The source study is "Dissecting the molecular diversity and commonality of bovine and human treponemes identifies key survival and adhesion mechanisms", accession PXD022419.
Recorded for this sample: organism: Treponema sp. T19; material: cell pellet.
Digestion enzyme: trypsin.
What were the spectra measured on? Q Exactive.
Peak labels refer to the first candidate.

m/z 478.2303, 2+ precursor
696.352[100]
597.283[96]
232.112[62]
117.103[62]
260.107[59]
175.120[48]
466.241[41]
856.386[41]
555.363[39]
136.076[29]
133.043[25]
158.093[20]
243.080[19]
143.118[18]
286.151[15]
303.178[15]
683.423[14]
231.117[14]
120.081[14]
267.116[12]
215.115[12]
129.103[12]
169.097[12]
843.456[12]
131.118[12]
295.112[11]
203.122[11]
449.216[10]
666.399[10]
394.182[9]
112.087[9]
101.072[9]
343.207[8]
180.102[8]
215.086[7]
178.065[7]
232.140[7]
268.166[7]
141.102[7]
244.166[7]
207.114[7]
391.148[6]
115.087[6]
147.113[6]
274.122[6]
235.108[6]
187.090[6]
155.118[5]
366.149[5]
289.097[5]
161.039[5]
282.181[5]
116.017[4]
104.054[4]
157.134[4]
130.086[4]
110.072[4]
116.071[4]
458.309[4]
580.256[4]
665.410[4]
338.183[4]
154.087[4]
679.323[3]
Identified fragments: 104.054 is imm M, 112.087 is imm R-NH3, 133.043 is imm C(cam), 136.076 is imm Y, 158.093 is y1-NH3, 175.120 is y1, 203.122 is internal-VM-CO, 207.114 is internal-YA-CO, 215.115 is y2-NH3, 231.117 is internal-VM, 232.112 is a2, 232.140 is y2, 235.108 is internal-YA, 260.107 is b2, 267.116 is internal-MY-CO, 286.151 is y3-NH3, 295.112 is internal-MY, 303.178 is y3, 366.149 is internal-MYA, 391.148 is internal-C[Carbamidomethyl]VM, 394.182 is internal-VMY, 449.216 is y4-NH3, 466.241 is y4, 580.256 is y5-NH3, 597.283 is y5, 679.323 is y6-NH3, 696.352 is y6, 856.386 is y7
Best match: VC[Carbamidomethyl]VMYAGR [near certain]
Calculated monoisotopic mass: 954.4415 Da
Precursor error: +4.7 ppm
Backbone bonds with an ion: 7 of 7
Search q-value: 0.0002
Order taken from the database: none